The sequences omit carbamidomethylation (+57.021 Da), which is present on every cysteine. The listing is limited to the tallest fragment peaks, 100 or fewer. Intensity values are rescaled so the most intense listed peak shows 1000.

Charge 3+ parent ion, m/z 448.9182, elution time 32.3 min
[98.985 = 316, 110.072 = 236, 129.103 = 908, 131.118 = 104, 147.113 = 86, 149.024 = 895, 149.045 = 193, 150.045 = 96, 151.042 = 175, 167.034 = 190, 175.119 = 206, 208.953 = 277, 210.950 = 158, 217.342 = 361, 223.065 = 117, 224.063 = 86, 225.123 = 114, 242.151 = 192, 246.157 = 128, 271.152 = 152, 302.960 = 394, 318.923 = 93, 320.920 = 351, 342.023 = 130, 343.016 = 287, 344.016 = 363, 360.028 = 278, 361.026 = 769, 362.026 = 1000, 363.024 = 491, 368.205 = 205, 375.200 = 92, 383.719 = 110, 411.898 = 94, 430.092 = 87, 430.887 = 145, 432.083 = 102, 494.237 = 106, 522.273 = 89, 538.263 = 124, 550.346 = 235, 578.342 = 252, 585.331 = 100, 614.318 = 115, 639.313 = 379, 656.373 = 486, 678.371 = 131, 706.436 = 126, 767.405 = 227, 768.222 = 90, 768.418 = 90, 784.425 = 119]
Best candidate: NRPPIKTYEAR
How sure: highly likely
Calculated monoisotopic mass: 1343.7310 Da
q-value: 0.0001
From protein: BRD4-interacting chromatin-remodeling complex-associated protein (BICRA, Q9NZM4)
Protein positions: 1293-1303
Organism: Homo sapiens
Residues whose order the peaks leave open: N1-R2, P4-I5
Explained peaks: 175.12 y_1, 246.16 y_2, 271.15 b_2, 368.21 b_3, 375.20 y_3, 538.26 y_4, 550.35 a_5, 578.34 b_5, 639.31 y_5, 706.44 b_6, 767.41 y_6

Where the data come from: Species sampled: Homo sapiens. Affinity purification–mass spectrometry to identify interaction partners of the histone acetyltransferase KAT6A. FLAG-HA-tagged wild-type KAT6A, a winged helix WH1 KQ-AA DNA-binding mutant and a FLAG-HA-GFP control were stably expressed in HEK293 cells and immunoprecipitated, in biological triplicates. Sample details: strain: HEK293; material: cells; extract: FLAG immunoprecipitation. Digestion of the proteins employed trypsin. The instrument was Q Exactive HF, and the fragmentation method was HCD.